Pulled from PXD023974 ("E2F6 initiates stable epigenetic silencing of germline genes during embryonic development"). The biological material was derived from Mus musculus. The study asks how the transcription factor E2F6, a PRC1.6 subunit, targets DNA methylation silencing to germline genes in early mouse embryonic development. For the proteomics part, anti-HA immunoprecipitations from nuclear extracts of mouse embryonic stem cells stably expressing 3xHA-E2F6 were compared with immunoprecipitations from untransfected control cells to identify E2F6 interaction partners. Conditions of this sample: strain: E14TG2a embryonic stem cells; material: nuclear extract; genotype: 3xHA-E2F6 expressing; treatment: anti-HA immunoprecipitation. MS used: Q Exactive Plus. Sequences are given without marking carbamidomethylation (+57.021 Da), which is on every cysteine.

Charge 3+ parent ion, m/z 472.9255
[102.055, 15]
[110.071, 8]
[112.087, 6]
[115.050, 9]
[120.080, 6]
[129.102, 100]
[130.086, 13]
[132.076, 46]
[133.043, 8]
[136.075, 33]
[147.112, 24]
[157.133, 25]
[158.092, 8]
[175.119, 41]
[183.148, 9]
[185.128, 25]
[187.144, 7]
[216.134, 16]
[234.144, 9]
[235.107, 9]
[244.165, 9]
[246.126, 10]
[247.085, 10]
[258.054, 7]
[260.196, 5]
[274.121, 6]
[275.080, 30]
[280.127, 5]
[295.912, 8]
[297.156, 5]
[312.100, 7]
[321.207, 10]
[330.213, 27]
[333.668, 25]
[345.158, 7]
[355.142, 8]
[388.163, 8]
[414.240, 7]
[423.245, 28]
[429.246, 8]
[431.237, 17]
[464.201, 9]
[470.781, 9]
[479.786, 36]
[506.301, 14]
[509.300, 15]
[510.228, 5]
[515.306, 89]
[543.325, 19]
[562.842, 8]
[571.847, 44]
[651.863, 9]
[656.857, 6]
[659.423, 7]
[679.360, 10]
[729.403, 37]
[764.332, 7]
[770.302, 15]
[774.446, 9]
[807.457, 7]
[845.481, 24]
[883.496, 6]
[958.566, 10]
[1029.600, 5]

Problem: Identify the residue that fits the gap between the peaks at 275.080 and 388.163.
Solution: The step is 113.083; leucine or isoleucine (L/I) has residue mass 113.084 and matches it.

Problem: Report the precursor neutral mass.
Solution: 1415.755 Da [(m/z − 1.00728) × 3].

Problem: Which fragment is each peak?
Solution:
147.11 y1
260.20 y2
659.42 y5
330.21 y5++
774.45 y6
845.48 y7
423.25 y7++
958.57 y8
479.79 y8++
1029.60 y9
515.31 y9++
571.85 y10++
651.86 y11++
275.08 b2
388.16 b3
129.10 y1-H2O
130.09 y1-NH3
321.21 y5-H2O++
414.24 y7-H2O++
470.78 y8-H2O++
506.30 y9-H2O++
562.84 y10-H2O++
258.05 b2-NH3
247.09 a2
157.13 LA-CO internal
185.13 LA internal
246.13 CL-CO internal
274.12 CL internal
345.16 CLA internal
112.09 immonium R-NH3
133.04 immonium C(cam)

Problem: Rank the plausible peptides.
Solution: NCLALADDRKLK
ID confidence: 0.99

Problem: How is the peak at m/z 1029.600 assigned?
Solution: m/z 1029.600 corresponds to y9, i.e. the last 9 residues (ALADDRKLK), charge 1+.